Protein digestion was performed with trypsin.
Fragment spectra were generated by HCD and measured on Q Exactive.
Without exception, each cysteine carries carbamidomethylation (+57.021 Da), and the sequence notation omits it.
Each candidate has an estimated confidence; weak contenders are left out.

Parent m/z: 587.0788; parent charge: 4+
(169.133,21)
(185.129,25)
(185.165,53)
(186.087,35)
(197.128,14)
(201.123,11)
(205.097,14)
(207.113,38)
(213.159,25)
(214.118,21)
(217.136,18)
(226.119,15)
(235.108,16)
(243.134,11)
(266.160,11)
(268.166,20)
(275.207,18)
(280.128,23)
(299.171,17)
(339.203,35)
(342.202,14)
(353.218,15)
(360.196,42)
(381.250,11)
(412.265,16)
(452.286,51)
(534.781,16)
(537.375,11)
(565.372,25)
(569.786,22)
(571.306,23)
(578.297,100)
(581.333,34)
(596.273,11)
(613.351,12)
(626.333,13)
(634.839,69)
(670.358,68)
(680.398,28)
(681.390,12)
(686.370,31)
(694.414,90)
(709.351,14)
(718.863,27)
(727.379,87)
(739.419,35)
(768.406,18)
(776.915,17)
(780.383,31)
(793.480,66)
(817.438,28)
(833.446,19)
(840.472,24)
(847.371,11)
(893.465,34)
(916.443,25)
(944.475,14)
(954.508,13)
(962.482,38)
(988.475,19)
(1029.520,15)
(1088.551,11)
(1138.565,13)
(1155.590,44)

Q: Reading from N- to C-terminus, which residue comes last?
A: Lysine, symbol K.

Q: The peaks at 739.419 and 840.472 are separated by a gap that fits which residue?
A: The difference is 101.053, which corresponds to threonine (T), residue mass 101.048.

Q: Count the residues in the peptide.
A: It contains 23 residues.

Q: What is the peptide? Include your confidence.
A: IPVAAIEVVNAISNNTGGNVHKK
Est. probability: 99%

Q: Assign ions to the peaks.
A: 169.13 internal PV-CO; 185.13 internal AI; 186.09 internal NA; 197.13 internal PV; 201.12 internal IS; 214.12 internal VN; 243.13 internal IE; 266.16 internal HK; 268.17 internal PVA; 275.21 y(2); 299.17 internal NAI; 339.20 internal PVAA; 342.20 internal IEV; 381.25 b(4); 412.27 y(3); 452.29 b(5); 534.78 y(10)++; 537.38 a(6); 565.37 b(6); 569.79 y(11)-NH3++; 578.30 y(11)++; 581.33 internal PVAAIE; 634.84 y(12)++; 670.36 y(13)++; 694.41 b(7); 718.86 y(14)-NH3++; 727.38 y(14)++; 739.42 y(7); 768.41 y(15)-NH3++; 776.92 y(15)++; 793.48 b(8); 817.44 y(16)-H2O++; 840.47 y(8); 954.51 y(9); 1138.57 y(11)-NH3; 1155.59 y(11)

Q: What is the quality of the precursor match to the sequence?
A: Theoretical m/z = 587.0788, thus error = -0.1 ppm.